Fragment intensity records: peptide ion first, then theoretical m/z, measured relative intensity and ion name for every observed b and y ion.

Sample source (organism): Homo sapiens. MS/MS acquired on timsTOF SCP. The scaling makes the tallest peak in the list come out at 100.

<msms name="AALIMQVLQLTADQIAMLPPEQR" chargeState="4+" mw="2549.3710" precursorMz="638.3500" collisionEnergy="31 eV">
<mz_values>626.326 628.349 870.450 941.487 968.560</mz_values>
<intensity_values>47.3 20.9 40.0 100.0 60.0</intensity_values>
<assignment>"y5" "b6" "y7" "y8" "b9"</assignment>
</msms>

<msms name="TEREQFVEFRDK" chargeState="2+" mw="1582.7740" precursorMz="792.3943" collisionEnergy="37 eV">
<mz_values>516.241 565.309 694.352 791.368 793.420 890.437 1019.479 1166.548</mz_values>
<intensity_values>100.0 77.3 71.8 36.4 64.6 41.8 72.7 50.9</intensity_values>
<assignment>"b4" "y4" "y5" "b6" "y6" "b7" "b8" "b9"</assignment>
</msms>

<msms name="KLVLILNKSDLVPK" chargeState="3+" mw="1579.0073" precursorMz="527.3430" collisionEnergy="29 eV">
<mz_values>244.166 341.255 343.234 393.740 450.761 454.339 567.423 571.345 619.398 658.377 669.921 680.507 726.463 786.472 794.550</mz_values>
<intensity_values>70.8 83.8 41.6 100.0 46.8 41.6 42.8 40.3 61.7 55.9 55.2 29.9 89.6 43.5 34.4</intensity_values>
<assignment>"y2" "b3" "y3" "y7^2" "y8^2" "b4" "b5" "y5" "b11^2" "y6" "y12^2" "b6" "y13^2" "y7" "b7"</assignment>
</msms>

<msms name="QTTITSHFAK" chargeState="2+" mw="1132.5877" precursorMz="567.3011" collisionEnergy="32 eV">
<mz_values>365.218 502.277 545.293 589.309 690.357 803.441 904.489 1005.536</mz_values>
<intensity_values>47.6 14.3 27.7 47.2 100.0 31.6 43.7 33.3</intensity_values>
<assignment>"y3" "y4" "b5" "y5" "y6" "y7" "y8" "y9"</assignment>
</msms>

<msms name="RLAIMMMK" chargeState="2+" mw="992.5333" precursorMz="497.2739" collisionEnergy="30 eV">
<mz_values>278.153 409.194 454.314 540.234 585.354 716.395 847.435</mz_values>
<intensity_values>77.7 36.3 100.0 58.0 51.6 81.5 44.6</intensity_values>
<assignment>"y2" "y3" "b4" "y4" "b5" "b6" "b7"</assignment>
</msms>

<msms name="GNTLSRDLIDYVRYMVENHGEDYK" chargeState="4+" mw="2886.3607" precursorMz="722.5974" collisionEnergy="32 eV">
<mz_values>310.176 374.667 431.688 496.209 611.264 611.267 629.337 748.326 752.399 857.448 862.369 948.985 1085.559 1371.135</mz_values>
<intensity_values>100.0 83.3 59.4 38.6 36.5 38.6 53.8 41.6 57.9 5.1 36.5 50.2 14.7 4.6</intensity_values>
<assignment>"y2" "y6^2" "y7^2" "y8^2" "y10^2" "y5" "b6" "y6" "b13^2" "b8" "y7" "b16^2" "b10" "b23^2"</assignment>
</msms>

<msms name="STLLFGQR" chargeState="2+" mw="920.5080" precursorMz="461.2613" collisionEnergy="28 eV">
<mz_values>302.171 360.199 415.255 507.267 562.324 620.352 733.436 834.483</mz_values>
<intensity_values>13.3 64.7 21.5 100.0 16.1 60.6 43.2 10.6</intensity_values>
<assignment>"b3" "y3" "b4" "y4" "b5" "y5" "y6" "y7"</assignment>
</msms>